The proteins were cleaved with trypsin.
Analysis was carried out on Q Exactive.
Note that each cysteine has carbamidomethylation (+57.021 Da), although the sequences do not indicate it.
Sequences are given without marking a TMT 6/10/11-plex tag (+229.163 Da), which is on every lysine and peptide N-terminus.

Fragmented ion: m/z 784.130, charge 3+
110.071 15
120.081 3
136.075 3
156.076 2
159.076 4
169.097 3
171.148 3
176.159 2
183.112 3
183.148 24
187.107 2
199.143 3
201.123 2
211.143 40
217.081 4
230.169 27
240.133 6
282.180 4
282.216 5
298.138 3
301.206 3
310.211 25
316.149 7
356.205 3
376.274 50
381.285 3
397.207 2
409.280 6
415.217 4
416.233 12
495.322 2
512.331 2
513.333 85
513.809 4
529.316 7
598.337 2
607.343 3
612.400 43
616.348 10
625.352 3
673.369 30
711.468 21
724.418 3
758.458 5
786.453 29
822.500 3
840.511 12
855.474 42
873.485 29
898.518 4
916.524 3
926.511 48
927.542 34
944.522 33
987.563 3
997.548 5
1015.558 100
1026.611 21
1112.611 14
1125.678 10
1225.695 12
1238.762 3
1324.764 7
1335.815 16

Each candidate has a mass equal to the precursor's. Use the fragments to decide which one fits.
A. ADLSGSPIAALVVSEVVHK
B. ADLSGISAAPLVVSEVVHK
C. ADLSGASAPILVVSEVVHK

B, ADLSGISAAPLVVSEVVHK. b and y ion matches: 18 for A, 23 for B and 18 for C.

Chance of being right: 0.99
Explained peaks:
110.071 → imm. H
159.076 → internal-SA
169.097 → internal-AP
171.148 → internal-VV-CO
183.112 → internal-LS-H2O
183.148 → internal-PL-CO
187.107 → internal-VS
199.143 → internal-VV
201.123 → internal-LS
211.143 → internal-PL
217.081 → internal-SE
230.169 → tag ion
240.133 → internal-AAP
282.180 → internal-APL
298.138 → internal-DLS-H2O
301.206 → b1
310.211 → internal-PLV
316.149 → internal-DLS
376.274 → y1
409.280 → internal-PLVV
415.217 → internal-VVSE
416.233 → b2
495.322 → y2-H2O
513.333 → y2
513.809 → y7(2+)
529.316 → b3
598.337 → b4-H2O
612.400 → y3
616.348 → b4
625.352 → internal-PLVVSE
673.369 → b5
711.468 → y4
758.458 → a6
786.453 → b6
822.500 → y5-H2O
840.511 → y5
855.474 → b7-H2O
873.485 → b7
916.524 → a8
926.511 → b8-H2O
927.542 → y6
944.522 → b8
987.563 → a9
997.548 → b9-H2O
1015.558 → b9
1026.611 → y7
1112.611 → b10
1125.678 → y8
1225.695 → b11
1238.762 → y9
1324.764 → b12
1335.815 → y10